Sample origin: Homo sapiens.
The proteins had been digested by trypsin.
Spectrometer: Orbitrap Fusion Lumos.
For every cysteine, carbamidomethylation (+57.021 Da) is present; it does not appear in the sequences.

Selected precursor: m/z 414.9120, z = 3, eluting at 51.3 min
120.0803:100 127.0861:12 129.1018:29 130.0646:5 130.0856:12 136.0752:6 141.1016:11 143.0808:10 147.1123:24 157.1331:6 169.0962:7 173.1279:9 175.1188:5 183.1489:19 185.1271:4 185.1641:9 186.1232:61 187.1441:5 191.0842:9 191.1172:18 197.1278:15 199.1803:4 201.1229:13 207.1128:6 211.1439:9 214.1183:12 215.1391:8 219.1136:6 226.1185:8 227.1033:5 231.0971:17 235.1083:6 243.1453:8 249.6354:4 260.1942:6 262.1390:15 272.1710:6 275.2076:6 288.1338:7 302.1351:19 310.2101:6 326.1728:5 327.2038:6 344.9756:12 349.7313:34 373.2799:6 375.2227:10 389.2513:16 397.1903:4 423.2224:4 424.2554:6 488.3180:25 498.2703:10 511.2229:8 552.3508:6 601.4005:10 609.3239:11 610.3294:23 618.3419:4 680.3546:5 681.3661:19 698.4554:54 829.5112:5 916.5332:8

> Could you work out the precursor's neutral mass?
Take the m/z, subtract 1.00728, multiply what remains by 3, and you get 1241.714 Da.

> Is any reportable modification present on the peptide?
Modifications to report: none.

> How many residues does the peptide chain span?
Residue count: 11.

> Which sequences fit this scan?
1. NVLSMPIVNKK, 99%

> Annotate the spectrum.
129.1018 = y1-H2O; 130.0856 = y1-NH3; 147.1123 = y1; 186.1232 = a2; 214.1183 = b2; 275.2076 = y2; 310.2101 = PIV internal; 327.2038 = b3; 349.7313 = y6++; 389.2513 = y3; 424.2554 = PIVN internal; 488.3180 = y4; 552.3508 = PIVNK internal; 601.4005 = y5; 698.4554 = y6; 916.5332 = y8

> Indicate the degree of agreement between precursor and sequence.
The m/z calculates to 414.9128, so the error is -1.9 ppm.

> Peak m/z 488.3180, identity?
m/z 488.3180 corresponds to y4, i.e. the last 4 residues (VNKK), charge 1+.